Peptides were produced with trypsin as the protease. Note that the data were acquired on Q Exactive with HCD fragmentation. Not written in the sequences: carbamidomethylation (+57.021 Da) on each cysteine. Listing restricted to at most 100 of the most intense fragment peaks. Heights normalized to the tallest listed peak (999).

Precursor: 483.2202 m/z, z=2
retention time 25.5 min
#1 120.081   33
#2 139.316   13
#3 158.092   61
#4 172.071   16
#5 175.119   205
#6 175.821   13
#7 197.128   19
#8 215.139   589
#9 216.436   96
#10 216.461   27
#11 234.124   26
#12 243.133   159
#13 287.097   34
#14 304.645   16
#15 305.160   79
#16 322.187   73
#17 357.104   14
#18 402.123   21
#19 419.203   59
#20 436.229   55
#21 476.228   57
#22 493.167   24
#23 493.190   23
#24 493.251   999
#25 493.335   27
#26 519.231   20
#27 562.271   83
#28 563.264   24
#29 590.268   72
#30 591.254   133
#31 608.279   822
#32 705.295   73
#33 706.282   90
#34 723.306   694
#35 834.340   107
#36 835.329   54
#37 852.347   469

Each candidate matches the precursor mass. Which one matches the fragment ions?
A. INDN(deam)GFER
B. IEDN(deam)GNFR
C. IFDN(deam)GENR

B.

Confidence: almost certain
Annotated peaks: y1 at 175.119 | y2 at 322.187 | y3 at 436.229 | y4 at 493.251 | y5 at 608.279 | y5(2+) at 304.645 | y6 at 723.306 | y7 at 852.347 | b2 at 243.133 | y1-NH3 at 158.092 | y2-NH3 at 305.160 | y3-NH3 at 419.203 | y4-NH3 at 476.228 | y5-NH3 at 591.254 | y6-H2O at 705.295 | y6-NH3 at 706.282 | y7-H2O at 834.340 | y7-NH3 at 835.329 | a2 at 215.139 | int(GN) at 172.071 | int(N(deam)GN) at 287.097 | int(DN(deam)GN) at 402.123 | immonium F at 120.081